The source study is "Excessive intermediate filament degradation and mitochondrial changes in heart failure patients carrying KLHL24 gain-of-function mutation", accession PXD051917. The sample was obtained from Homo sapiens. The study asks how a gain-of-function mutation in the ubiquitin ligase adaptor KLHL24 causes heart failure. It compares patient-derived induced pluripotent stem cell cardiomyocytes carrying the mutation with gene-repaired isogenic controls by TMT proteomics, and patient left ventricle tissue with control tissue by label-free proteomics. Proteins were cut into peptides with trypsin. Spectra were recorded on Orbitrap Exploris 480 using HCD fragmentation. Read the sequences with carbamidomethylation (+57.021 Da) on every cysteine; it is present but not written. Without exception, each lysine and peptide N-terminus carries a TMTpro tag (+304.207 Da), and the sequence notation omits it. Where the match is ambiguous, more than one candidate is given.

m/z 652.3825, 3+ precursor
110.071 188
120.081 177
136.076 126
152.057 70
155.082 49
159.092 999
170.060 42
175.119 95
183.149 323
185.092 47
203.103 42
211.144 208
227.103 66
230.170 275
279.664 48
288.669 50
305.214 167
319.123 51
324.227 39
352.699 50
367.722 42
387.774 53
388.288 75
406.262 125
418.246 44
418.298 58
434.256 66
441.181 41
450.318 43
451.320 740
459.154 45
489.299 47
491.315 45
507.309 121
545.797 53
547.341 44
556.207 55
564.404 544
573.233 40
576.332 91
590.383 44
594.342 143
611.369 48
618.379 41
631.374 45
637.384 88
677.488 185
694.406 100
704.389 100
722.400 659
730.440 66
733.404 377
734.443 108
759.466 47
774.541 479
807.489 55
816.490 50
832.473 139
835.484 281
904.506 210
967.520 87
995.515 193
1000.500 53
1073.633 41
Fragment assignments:
y1 +K: 451.320
y2 +L: 564.404
y3 +L: 677.488
y4 +P: 774.541
y4 2+: 387.774
b1 +T: 406.262
b2 +T: 507.309
b3 +S: 594.342
b4 +Q: 722.400
b5 +L: 835.484
b6 +C: 995.515
b2-H2O: 489.299
b3-H2O: 576.332
b4-H2O: 704.389
a4: 694.406
a5: 807.489
a6: 967.520
int(PL-CO): 183.149
int(PL): 211.144
int(PLL): 324.227
immonium W: 159.092
tag ion: 305.214
Proposed sequence: TTSQLCWPLLK
Chance of being right: 99%
Modifications: only the fixed ones | Molecular formula: C77[13C]14H149N17[15N]4O23S | Calculated mass: 1954.1207 Da | Precursor mass error: +2.5 ppm | Bond coverage: 10 of 10 | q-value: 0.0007 | Protein match: Exportin-5 (XPO5, Q9HAV4) | Position in protein: 1047-1057 | Observed mass: 1954.126 Da | Order taken from the database: none
Probably mixed in: ELADVLMDPPMDDQPGEK/4 at m/z 652.83, with b2 547.341, b3 618.379, y3 637.384, b4 733.404, b5 832.473